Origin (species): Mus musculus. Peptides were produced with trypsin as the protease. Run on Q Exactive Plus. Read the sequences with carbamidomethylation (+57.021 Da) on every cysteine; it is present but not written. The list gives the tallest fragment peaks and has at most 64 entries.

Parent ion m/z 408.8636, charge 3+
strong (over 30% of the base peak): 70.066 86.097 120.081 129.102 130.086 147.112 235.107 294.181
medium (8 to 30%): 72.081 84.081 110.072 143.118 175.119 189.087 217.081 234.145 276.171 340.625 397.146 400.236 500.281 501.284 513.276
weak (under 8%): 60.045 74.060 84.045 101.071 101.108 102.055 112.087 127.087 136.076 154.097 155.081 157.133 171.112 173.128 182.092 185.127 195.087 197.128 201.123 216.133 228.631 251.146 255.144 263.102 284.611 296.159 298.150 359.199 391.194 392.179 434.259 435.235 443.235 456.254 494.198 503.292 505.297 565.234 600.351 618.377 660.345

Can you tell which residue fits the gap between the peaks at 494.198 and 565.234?
Gap of 71.036 observed, consistent with residue mass 71.037 for alanine (A).

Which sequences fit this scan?
HGSDPAFGPSPR
Reliability: 99%

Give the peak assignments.
imm S (60.045); imm P (70.066); imm H (110.072); imm R-NH3 (112.087); imm F (120.081); y(1) (175.119); b(2) (195.087); y(4)++ (228.631); y(2)-NH3 (255.144); y(3) (359.199); b(4) (397.146); y(4) (456.254); b(5) (494.198); y(5) (513.276); b(6) (565.234); y(6) (660.345)

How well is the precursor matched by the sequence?
The computed m/z is 408.8634; the error is therefore +0.5 ppm.

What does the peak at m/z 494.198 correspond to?
The signal at m/z 494.198 corresponds to b(5), namely the first 5 residues (HGSDP), charge 1+.